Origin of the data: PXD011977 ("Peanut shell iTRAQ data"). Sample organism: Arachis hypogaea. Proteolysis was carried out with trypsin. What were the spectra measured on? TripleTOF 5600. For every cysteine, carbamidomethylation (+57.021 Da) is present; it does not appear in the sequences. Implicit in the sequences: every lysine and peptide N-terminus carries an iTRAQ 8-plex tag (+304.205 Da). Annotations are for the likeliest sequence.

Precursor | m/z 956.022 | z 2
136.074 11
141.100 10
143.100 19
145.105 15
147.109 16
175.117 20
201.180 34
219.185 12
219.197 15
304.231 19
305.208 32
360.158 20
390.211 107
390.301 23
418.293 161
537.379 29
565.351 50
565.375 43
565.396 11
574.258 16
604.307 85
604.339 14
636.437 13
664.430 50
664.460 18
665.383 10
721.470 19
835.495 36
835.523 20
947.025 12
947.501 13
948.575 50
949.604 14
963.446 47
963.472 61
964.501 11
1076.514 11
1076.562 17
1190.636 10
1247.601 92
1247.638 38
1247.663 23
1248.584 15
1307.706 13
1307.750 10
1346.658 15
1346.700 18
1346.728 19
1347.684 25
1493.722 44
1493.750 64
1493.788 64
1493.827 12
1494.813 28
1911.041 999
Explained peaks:
- 175.117: y1+
- 390.211: y3+
- 604.307: y5+
- 963.446: y8+
- 1247.601: y11+
- 1346.658: y12+
- 1493.750: y13+
- 418.293: b1+
- 565.375: b2+
- 664.430: b3+
- 835.495: b5+
- 948.575: b6+
- 1307.750: b9+
- 390.301: a1+
- 537.379: a2+
- 636.437: a3+
- 947.025: precursor-H2O++
- 947.501: precursor-NH3++
Hits: {"LFVGNLPFDVDSQR": 0.99}
PTMs: only the fixed ones | Molecular formula: C80[13C]7H135N22[15N]O25 | Monoisotopic mass: 1910.0205 Da | Matched intensity: 33% | Cleavages seen: 8 of 13 | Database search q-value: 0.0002 | Taxon: Arachis hypogaea